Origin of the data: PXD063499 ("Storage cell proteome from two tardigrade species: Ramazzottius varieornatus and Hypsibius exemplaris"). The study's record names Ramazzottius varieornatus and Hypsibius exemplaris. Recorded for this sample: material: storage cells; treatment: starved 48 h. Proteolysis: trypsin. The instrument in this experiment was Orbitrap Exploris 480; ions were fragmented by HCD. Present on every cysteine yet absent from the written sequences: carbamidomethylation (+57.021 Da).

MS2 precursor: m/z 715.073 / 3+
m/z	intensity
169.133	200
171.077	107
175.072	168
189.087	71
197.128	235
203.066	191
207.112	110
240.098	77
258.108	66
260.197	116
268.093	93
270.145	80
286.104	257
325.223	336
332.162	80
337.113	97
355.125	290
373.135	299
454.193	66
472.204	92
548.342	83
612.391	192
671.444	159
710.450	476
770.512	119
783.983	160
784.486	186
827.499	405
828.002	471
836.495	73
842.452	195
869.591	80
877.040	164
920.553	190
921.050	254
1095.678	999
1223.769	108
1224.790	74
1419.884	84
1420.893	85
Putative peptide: DSTSVSFPVKPEVVGQLLIK
Assignment confidence: confident
Chemical formula: C98H163N23O30; Intensity explained: 84%; Bond coverage: 12 of 19; Source protein: TEP1-F (RvY_13322, A0A1D1VMF5); Location: 904-923; Organism: Ramazzottius varieornatus; Measured neutral mass: 2142.197 Da
Interpreted peaks: 260.20 [y2] | 671.44 [y6] | 770.51 [y7] | 869.59 [y8] | 1095.68 [y10] | 548.34 [y10++] | 1223.77 [y11] | 612.39 [y11++] | 1419.88 [y13] | 710.45 [y13++] | 783.98 [y14++] | 827.50 [y15++] | 877.04 [y16++] | 920.55 [y17++] | 203.07 [b2] | 286.10 [b3-H2O] | 373.14 [b4-H2O] | 472.20 [b5-H2O] | 175.07 [a2] | 169.13 [internal-PV-CO] | 171.08 [internal-ST-H2O] | 189.09 [internal-ST] | 197.13 [internal-PV] | 325.22 [internal-PVK] | 332.16 [internal-SFP] | 784.49 [y14++ M+1] | 828.00 [y15++ M+1] | 921.05 [y17++ M+1] | 1420.89 [y13 M+1]